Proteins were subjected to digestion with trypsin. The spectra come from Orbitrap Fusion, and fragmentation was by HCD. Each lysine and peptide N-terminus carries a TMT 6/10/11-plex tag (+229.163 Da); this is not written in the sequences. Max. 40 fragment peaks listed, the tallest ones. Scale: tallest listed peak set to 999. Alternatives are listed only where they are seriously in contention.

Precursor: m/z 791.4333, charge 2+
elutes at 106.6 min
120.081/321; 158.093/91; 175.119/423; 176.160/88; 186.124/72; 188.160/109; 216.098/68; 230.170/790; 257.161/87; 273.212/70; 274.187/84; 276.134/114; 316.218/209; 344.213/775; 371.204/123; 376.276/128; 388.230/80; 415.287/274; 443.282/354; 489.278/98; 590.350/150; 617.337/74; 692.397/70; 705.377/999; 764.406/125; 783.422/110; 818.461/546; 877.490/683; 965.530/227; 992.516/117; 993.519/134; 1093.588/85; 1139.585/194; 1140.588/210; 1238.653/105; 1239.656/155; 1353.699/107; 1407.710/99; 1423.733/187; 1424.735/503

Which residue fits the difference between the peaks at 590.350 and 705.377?
The match is aspartate (D): gap 115.027, residue mass 115.027.

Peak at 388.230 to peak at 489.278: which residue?
Observed 101.048, residue mass 101.048, matched to threonine (T).

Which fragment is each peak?
120.081 imm F | 158.093 y1-NH3 | 175.119 y1 | 216.098 int. TN | 230.170 tag ion | 257.161 y2-NH3 | 274.187 y2 | 276.134 int. FQ | 316.218 a1 | 344.213 b1 | 371.204 y3-NH3 | 388.230 y3 | 415.287 a2 | 443.282 b2 | 489.278 y4 | 590.350 b3 | 617.337 y5 | 705.377 b4 | 764.406 y6 | 818.461 b5 | 877.490 y7 | 965.530 b6 | 992.516 y8 | 993.519 y8 M+1 | 1093.588 b7 | 1139.585 y9 | 1140.588 y9 M+1 | 1238.653 y10 | 1239.656 y10 M+1

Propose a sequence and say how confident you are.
{"NVFDLFQTNVR": "secure, 99%"}